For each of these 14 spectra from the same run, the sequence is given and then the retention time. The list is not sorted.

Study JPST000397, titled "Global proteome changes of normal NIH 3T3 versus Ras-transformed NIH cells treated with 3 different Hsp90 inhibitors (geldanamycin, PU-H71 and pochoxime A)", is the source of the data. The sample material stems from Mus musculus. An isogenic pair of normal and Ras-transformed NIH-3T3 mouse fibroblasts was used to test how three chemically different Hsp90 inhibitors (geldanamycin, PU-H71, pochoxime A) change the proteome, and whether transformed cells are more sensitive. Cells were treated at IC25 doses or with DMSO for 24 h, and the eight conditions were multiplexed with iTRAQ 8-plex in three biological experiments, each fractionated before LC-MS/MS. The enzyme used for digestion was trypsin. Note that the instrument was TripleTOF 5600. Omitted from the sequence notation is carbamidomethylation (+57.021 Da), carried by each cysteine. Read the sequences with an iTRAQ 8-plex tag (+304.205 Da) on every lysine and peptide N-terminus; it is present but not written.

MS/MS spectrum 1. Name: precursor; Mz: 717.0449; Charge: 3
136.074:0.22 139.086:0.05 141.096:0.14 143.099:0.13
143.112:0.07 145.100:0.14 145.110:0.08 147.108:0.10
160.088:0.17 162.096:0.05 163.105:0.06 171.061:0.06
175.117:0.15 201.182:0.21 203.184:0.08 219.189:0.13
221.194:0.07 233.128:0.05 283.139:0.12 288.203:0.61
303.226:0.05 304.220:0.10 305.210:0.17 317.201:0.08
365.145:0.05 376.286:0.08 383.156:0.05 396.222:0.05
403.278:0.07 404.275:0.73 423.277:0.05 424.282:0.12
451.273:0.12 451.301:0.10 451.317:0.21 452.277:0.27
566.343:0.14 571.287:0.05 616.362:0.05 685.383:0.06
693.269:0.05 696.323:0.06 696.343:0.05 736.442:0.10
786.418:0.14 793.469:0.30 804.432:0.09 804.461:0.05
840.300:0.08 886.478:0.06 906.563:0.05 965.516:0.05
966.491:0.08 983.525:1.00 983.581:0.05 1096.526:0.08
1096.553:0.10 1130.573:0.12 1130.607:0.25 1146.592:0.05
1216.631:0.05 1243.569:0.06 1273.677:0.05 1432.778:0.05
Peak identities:
Y immonium 136.074
tag ion 305.210
a1 376.286
b1 404.275
y1 451.317
y2 566.343
b3 616.362
b4-H2O 685.383
int PDSTYE 693.269
y4 736.442
b5-H2O 786.418
y5 793.469
b5 804.432
y6 906.563
b7 1096.553
b8 1243.569
Potential peptides:
  VPDSTYEM(ox)IGGLDK (very high, 99%)
Eluted at 32.1 min

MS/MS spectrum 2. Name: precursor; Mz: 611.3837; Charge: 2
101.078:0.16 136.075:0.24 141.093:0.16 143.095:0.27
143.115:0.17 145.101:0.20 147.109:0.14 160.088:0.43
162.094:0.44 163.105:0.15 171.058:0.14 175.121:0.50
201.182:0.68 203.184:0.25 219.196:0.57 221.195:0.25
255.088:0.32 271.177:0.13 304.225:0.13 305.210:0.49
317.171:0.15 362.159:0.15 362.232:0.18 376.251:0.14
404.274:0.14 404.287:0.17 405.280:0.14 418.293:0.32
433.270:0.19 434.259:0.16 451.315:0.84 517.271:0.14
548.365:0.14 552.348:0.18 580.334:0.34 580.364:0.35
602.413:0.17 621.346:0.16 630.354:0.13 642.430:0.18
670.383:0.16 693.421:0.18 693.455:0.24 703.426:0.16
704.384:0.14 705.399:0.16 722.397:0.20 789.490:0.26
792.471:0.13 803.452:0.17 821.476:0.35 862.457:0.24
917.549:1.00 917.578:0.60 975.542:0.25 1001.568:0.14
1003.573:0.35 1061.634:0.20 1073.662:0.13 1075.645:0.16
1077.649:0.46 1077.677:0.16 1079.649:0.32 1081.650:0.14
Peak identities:
y1 175.121
y2-NH3 271.177
tag ion 305.210
b1 362.232
a2 405.280
b2 433.270
a3 552.348
b3 580.334
y5 642.430
b4 693.421
y6 789.490
b5 821.476
b6-NH3 917.549
Potential peptides:
  GAFIQLLR (very high, 99%)
Eluted at 41.4 min

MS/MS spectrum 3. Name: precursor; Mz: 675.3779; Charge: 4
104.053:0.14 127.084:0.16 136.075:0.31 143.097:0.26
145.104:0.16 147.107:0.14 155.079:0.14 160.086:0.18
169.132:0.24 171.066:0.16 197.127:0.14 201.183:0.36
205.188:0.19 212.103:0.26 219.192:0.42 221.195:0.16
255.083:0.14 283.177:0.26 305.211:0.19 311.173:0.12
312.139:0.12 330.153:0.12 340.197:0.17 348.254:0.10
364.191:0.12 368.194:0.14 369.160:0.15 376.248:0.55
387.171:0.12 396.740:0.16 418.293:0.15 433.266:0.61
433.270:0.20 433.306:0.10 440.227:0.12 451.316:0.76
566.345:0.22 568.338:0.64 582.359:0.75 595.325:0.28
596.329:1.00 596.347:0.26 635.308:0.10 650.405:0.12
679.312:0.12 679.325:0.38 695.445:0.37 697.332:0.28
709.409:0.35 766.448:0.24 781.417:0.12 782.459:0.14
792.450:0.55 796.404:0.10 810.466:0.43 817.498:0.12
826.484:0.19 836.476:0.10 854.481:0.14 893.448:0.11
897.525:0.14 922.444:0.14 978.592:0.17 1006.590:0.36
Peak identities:
M immonium 104.053
Y immonium 136.075
int PV-CO 169.132
int PV 197.127
int PGG 212.103
tag ion 305.211
int VPGG 311.173
a1 348.254
int PGGVG 368.194
b1 376.248
int GPMT 387.171
b2 433.270
y1-H2O 433.306
y1 451.316
a3 568.338
y2 582.359
b3 596.329
y3 695.445
b4 709.409
b5-H2O 792.450
b5 810.466
y4 826.484
y5 897.525
a7 978.592
b7 1006.590
Potential peptides:
  AGYITPVPGGVGPMTVAMLMK (very high, 99%)
Eluted at 50.1 min

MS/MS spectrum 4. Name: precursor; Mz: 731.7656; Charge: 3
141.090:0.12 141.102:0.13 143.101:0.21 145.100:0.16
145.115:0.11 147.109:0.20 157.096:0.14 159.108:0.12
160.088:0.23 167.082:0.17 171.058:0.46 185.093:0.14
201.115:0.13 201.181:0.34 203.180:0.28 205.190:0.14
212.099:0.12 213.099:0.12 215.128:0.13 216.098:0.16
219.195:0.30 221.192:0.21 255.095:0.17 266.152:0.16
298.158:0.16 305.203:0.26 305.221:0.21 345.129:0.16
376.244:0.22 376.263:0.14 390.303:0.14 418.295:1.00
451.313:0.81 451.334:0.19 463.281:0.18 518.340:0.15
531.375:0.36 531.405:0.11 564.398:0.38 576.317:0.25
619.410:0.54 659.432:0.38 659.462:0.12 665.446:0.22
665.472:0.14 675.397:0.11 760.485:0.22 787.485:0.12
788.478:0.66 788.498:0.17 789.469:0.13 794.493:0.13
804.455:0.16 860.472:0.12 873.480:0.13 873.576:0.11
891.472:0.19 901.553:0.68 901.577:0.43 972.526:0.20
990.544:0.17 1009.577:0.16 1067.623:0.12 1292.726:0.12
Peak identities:
a1 390.303
b1 418.295
y1 451.313
b2 531.375
y2 564.398
b3 659.432
y3 665.446
a4 760.485
b4 788.478
y4 794.493
b5 901.553
y6 1009.577
b7-H2O 1067.623
y9 1292.726
Potential peptides:
  ILQELPSVSQETLK (very high, 99%)
Eluted at 43.3 min

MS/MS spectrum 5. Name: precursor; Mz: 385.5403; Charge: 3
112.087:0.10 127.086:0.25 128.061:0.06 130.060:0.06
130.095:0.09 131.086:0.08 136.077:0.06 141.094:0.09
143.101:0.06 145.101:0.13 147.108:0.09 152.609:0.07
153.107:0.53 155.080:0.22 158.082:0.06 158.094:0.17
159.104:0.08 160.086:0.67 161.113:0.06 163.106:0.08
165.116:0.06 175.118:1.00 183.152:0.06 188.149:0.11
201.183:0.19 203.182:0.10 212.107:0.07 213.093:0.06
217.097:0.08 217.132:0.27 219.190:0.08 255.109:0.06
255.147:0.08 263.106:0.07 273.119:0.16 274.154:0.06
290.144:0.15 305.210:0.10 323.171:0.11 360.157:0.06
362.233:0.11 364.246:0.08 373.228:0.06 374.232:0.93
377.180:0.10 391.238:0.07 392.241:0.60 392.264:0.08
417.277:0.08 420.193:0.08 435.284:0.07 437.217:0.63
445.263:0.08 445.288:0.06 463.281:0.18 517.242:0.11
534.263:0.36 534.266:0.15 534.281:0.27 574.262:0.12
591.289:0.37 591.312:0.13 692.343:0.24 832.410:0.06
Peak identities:
R-NH3 immonium 112.087
y1-NH3 158.094
y1 175.118
y2-NH3 273.119
y2 290.144
tag ion 305.210
int PFD 360.157
a1 364.246
b1 392.241
y3-NH3 420.193
a2 435.284
y3 437.217
b2-H2O 445.263
b2 463.281
y4-NH3 517.242
y4 534.266
y5-NH3 574.262
y5 591.289
y6 692.343
Potential peptides:
  SATGPFDR (very high, 99%)
Eluted at 15.3 min

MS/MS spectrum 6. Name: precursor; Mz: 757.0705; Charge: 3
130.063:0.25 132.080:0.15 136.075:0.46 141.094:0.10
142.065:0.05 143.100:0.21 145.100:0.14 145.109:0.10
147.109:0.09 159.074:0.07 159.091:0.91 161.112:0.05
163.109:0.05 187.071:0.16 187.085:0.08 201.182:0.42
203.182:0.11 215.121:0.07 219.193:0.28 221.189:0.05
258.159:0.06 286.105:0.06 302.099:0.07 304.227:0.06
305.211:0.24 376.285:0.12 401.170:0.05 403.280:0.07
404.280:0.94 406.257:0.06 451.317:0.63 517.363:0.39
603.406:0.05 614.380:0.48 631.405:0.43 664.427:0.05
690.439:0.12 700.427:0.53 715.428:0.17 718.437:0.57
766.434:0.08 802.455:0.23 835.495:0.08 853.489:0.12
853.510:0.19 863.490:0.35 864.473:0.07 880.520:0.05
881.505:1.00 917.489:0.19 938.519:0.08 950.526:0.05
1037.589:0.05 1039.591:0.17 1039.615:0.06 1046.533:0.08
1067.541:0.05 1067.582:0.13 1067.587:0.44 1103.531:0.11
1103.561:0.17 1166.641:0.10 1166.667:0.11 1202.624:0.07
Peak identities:
Y immonium 136.075
W immonium 159.091
int GE 187.071
int GED 302.099
tag ion 305.211
a1 376.285
b1 404.280
y1 451.317
b2 517.363
a3 603.406
y2 614.380
b3 631.405
a4 690.439
b4-H2O 700.427
y3 715.428
b4 718.437
y4 802.455
a5 853.510
b5-H2O 863.490
b5-NH3 864.473
b5 881.505
y5 917.489
a6 1039.591
y6 1046.533
b6 1067.582
y7 1103.561
b7 1166.641
y8 1202.624
Potential peptides:
  VLNSYWVGEDSTYK (very high, 99%)
Eluted at 38.6 min

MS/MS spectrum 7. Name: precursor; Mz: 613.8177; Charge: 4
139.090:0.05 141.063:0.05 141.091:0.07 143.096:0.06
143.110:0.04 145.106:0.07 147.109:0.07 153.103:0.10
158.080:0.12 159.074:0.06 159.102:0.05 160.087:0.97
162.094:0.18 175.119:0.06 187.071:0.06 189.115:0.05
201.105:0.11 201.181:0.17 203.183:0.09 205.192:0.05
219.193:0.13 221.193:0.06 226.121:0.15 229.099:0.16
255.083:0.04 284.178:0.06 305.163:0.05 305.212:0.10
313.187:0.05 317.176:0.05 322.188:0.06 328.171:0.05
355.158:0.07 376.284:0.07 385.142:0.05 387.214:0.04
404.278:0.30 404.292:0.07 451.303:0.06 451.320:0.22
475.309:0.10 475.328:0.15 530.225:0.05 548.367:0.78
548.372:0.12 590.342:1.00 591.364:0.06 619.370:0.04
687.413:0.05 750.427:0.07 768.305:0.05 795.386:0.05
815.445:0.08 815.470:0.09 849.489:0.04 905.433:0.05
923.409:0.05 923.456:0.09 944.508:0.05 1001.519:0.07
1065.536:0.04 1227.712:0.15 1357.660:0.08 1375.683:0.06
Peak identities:
tag ion 305.212
int PQE 355.158
a1 376.284
b1 404.278
y1 451.320
b2 475.309
int PMVSD 530.225
y2 548.372
b3 590.342
y4 750.427
b5 815.445
y5 849.489
y15-NH3++ 923.456
b6 944.508
b7 1001.519
b11-H2O 1357.660
b11 1375.683
Potential peptides:
  VADPQEGESASPMVSDPK (very high, 99%)
Eluted at 23.8 min

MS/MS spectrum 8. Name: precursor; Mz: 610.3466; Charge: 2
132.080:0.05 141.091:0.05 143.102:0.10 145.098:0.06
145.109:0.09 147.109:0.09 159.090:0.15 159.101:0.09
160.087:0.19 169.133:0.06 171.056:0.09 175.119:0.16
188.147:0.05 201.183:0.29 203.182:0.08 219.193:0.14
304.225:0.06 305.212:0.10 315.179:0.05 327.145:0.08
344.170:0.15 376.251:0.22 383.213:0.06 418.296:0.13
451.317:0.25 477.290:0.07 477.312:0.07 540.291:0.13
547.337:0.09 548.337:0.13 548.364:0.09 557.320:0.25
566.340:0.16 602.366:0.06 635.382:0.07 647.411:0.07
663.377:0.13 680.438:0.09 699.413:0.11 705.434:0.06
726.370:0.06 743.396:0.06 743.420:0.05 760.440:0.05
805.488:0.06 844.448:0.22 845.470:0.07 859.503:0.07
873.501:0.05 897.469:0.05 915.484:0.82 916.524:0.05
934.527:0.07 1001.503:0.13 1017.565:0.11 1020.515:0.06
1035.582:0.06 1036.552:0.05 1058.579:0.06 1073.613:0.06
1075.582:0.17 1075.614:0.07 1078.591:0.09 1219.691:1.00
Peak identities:
W immonium 159.090
y1 175.119
tag ion 305.212
y2-NH3 344.170
b1 376.251
b2 477.290
y4-NH3 540.291
y4 557.320
a3 635.382
b3 663.377
y5-NH3 726.370
y5 743.396
b4 760.440
y6 844.448
b5 859.503
precursor 1219.691
Potential peptides:
  ATWPVWR (very high, 99%)
Eluted at 34.8 min

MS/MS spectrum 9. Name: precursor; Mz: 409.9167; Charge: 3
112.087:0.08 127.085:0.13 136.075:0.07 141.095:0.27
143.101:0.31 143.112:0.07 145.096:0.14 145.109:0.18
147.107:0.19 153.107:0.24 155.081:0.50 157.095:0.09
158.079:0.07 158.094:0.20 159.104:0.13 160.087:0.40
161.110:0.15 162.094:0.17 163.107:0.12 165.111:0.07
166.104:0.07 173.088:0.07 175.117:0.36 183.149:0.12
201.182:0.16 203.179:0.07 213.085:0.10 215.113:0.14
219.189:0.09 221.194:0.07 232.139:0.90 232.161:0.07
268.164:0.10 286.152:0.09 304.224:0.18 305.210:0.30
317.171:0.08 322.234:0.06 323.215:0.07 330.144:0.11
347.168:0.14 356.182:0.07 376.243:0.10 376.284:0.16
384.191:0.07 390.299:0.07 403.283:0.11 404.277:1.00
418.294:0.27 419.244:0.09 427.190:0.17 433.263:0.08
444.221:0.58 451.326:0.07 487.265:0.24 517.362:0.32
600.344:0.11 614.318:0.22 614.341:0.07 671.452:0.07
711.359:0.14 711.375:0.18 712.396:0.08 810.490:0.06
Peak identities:
R-NH3 immonium 112.087
int PG-CO 127.085
int PG 155.081
y1-NH3 158.094
y1 175.117
int PD 213.085
y2-NH3 215.113
y2 232.139
int IPG 268.164
tag ion 305.210
y3-NH3 330.144
y3 347.168
a1 376.284
b1 404.277
y4-NH3 427.190
y4 444.221
b2 517.362
y6 614.318
b4 671.452
y7 711.375
Potential peptides:
  VIPGLPDGR (very high, 99%)
Eluted at 29.7 min

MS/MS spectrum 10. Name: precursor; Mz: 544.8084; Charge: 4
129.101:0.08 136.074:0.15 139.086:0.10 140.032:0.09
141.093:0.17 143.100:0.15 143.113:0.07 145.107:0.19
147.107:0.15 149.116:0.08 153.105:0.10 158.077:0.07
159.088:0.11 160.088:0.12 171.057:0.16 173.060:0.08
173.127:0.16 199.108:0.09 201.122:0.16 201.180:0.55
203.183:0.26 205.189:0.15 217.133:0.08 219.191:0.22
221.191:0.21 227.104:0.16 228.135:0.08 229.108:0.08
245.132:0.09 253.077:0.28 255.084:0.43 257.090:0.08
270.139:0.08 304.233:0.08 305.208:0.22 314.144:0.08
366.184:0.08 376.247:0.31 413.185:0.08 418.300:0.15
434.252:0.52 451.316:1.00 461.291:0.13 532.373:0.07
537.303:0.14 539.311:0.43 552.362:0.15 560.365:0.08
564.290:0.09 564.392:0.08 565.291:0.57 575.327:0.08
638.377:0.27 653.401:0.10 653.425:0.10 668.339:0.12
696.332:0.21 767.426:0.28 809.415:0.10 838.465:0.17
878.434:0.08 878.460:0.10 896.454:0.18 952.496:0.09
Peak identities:
b1 434.252
y1 451.316
a2 537.303
y2 552.362
b2 565.291
a3 668.339
b3 696.332
b4 809.415
b5-H2O 878.434
b5 896.454
Potential peptides:
  EMMLSIINSSITTK (very high, 99%)
Eluted at 47.9 min

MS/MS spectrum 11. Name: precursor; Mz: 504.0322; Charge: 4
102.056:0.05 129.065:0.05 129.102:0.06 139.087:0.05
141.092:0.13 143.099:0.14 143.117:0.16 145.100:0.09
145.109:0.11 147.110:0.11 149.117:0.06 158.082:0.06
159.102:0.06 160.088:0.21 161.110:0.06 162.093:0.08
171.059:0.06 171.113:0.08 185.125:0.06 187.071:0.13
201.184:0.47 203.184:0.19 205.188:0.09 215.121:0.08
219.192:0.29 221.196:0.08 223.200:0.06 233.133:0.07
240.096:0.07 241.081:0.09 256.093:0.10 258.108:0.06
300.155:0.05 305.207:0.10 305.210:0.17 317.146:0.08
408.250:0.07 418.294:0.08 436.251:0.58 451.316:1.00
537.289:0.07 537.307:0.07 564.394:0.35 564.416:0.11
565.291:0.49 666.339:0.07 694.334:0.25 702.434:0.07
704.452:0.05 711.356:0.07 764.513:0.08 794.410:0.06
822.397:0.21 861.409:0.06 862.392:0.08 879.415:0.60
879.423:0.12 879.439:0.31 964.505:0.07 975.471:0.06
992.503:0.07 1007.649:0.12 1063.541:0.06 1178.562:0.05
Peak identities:
E immonium 102.056
int GL-CO 143.117
int GL 171.113
int AD 187.071
int EQ-H2O 240.096
int EQ 258.108
int LAD 300.155
tag ion 305.210
a1 408.250
b1 436.251
y1 451.316
a2 537.307
y2 564.394
b2 565.291
a3 666.339
b3 694.334
y4 764.513
b4 822.397
b5-H2O 861.409
b5-NH3 862.392
b5 879.415
a6 964.505
b6-NH3 975.471
b6 992.503
b7 1063.541
b8 1178.562
Potential peptides:
  MEEQGLADASLLK (very high, 99%)
Eluted at 37.2 min

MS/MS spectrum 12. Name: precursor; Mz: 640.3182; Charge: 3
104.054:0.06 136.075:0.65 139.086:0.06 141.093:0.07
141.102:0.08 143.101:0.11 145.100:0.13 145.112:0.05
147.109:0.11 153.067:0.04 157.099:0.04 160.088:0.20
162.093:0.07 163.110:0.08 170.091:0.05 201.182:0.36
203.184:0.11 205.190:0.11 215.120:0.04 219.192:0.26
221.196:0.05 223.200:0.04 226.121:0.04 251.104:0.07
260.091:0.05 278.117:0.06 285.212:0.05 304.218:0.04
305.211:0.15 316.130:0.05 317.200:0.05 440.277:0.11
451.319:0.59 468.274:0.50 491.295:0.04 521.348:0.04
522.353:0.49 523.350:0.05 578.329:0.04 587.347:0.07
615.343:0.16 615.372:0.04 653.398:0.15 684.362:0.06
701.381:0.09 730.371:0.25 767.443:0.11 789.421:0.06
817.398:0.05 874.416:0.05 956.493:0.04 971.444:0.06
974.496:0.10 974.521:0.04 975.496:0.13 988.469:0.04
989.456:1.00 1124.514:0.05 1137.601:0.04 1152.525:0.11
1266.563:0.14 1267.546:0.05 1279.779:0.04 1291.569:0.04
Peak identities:
M immonium 104.054
Y immonium 136.075
tag ion 305.211
a1 440.277
y1 451.319
b1 468.274
y2 522.353
a2 587.347
b2 615.343
y3 653.398
b3 730.371
y4 767.443
b4 817.398
b5 874.416
b6-H2O 971.444
b6 989.456
a7 1124.514
b7 1152.525
b8 1266.563
Potential peptides:
  YFDSGDYNMAK (very high, 99%)
Eluted at 31.0 min

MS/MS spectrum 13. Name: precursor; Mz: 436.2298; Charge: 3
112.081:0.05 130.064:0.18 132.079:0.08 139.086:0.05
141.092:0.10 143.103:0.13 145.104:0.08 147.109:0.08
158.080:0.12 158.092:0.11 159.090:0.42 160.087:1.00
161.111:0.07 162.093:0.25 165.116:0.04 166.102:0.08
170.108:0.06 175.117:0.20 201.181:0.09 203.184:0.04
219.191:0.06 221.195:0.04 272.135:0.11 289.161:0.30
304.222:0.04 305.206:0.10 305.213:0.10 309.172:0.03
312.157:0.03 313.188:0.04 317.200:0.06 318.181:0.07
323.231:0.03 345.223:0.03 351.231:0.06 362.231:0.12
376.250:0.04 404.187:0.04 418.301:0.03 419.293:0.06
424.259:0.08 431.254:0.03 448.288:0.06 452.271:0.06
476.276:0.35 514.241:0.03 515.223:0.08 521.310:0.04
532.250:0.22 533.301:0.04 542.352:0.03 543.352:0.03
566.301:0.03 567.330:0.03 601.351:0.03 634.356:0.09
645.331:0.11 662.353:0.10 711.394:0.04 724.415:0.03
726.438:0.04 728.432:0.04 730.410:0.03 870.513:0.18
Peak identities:
y1-NH3 158.092
W immonium 159.090
y1 175.117
y2-NH3 272.135
y2 289.161
tag ion 305.213
b1 362.231
y3 404.187
a2 448.288
b2 476.276
y4-H2O 514.241
y4-NH3 515.223
y4 532.250
a3 634.356
y5 645.331
b3 662.353
Potential peptides:
  GNWLQDNR (very high, 99%)
Eluted at 22.5 min

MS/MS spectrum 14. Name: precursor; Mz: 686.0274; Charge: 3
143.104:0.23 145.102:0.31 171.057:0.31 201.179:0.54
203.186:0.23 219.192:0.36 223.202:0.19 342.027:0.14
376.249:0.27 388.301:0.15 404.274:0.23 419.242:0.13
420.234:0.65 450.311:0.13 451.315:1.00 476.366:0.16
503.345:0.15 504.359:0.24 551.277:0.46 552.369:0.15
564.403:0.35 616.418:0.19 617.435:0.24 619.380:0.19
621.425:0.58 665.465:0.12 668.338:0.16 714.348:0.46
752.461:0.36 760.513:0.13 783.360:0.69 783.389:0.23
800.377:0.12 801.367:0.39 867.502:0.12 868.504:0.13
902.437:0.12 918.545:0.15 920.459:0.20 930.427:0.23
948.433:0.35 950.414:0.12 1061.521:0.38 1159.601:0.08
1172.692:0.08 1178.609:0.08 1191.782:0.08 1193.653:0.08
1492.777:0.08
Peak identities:
b1 420.234
y1 451.315
b2 551.277
y2 564.403
y3 621.425
b3 714.348
y4 752.461
b4-H2O 783.360
b4 801.367
y5 867.502
y5 isotope 868.504
b5-H2O 930.427
b5 948.433
b6 1061.521
Potential peptides:
  DMYSFLQDMGLK (very high, 99%)
Eluted at 51.0 min